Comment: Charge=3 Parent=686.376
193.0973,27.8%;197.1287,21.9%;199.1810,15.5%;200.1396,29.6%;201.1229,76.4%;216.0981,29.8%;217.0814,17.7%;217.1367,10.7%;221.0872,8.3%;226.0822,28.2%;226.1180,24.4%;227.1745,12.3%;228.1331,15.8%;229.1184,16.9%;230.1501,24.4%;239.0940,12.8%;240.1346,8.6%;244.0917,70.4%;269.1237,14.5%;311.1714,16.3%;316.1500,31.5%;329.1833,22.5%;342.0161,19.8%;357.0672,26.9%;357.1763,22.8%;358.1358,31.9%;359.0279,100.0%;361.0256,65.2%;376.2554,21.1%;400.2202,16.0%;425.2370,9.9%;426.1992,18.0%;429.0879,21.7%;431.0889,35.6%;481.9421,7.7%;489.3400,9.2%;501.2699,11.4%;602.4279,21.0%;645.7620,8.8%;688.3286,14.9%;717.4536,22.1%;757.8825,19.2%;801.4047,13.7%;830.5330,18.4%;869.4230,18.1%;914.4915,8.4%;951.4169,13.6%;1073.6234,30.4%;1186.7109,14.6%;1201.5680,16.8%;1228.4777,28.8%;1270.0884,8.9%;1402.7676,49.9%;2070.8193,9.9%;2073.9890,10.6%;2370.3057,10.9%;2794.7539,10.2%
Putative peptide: ALNENISELNEIDILTKK
Confidence: strong
PTMs: none; Formula: C89H153N23O32; Calculated mass: 2056.1052 Da; Bonds covered: 8 of 17; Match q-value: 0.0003; Organism: Priestia megaterium; Neutral mass: 2056.106 Da; Residues whose order the peaks leave open: A1-I6, S7-E8, N10-E11, T16-K18
Peak labels: 376.2554 -> y3+ | 489.3400 -> y4+ | 602.4279 -> y5+ | 717.4536 -> y6+ | 830.5330 -> y7+ | 1073.6234 -> y9+ | 1186.7109 -> y10+ | 1402.7676 -> y12+

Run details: Species of origin: Priestia megaterium NBRC 15308 = ATCC 14581. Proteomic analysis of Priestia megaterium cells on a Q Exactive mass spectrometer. Experimental condition: strain: NBRC 15308 (ATCC 14581). The digest was prepared with trypsin. What were the spectra measured on? Q Exactive.